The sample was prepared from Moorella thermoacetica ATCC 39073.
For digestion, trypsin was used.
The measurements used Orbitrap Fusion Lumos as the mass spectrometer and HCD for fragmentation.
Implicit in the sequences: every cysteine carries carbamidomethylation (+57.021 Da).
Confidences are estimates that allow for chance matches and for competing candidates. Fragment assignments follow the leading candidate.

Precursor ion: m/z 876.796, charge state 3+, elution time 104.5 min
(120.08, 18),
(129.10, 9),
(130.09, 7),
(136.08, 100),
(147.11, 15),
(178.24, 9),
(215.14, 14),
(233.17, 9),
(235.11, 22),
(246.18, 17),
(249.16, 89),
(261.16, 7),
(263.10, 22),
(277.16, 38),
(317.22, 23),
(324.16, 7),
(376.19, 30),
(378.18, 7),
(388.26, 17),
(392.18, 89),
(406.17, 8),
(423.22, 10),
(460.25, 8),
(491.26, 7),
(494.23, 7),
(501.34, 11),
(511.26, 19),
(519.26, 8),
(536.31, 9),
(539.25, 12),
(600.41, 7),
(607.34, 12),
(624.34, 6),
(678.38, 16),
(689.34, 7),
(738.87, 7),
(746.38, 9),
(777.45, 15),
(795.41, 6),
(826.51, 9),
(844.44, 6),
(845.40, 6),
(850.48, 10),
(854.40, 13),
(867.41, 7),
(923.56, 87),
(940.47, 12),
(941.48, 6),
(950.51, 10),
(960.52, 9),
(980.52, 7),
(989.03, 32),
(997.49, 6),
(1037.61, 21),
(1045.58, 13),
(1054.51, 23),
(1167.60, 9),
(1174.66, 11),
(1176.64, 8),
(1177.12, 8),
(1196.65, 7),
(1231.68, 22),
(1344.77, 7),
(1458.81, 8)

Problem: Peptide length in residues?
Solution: The peptide is 25 residues long.

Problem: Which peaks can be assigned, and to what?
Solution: 147.11 -> y1 +K | 246.18 -> y2 +V | 317.22 -> y3 +A | 388.26 -> y4 +A | 501.34 -> y5 +L | 600.41 -> y6 +V | 826.51 -> y8 +PE | 923.56 -> y9 +P | 1174.66 -> y11 +HN | 1231.68 -> y12 +G | 1344.77 -> y13 +L | 1458.81 -> y14 +N | 850.48 -> y17 2+ +GAL | 960.52 -> y19 2+ +GY | 989.03 -> y20 2+ +G | 1045.58 -> y21 2+ +L | 1176.64 -> y23 2+ +DF | 277.16 -> b2 +YL | 392.18 -> b3 +D | 539.25 -> b4 +F | 129.10 -> y1-H2O | 130.09 -> y1-NH3 | 607.34 -> y12-H2O 2+ | 777.45 -> y15-H2O 2+ | 980.52 -> y20-NH3 2+ | 249.16 -> a2 | 511.26 -> a4 | 233.17 -> int FL-CO | 235.11 -> int DF-CO | 261.16 -> int FL | 263.10 -> int DF | 324.16 -> int PPE | 376.19 -> int LDF | 423.22 -> int PPEV | 536.31 -> int PPEVL | 120.08 -> imm. F | 136.08 -> imm. Y

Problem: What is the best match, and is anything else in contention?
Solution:
  YLDFLGGYGALNLGHNPPEVLAAVK, 0.99

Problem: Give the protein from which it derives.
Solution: Aminotransferase (Moth_1785, Q2RHK3), residues 61 to 85 (shared; other genes: 2).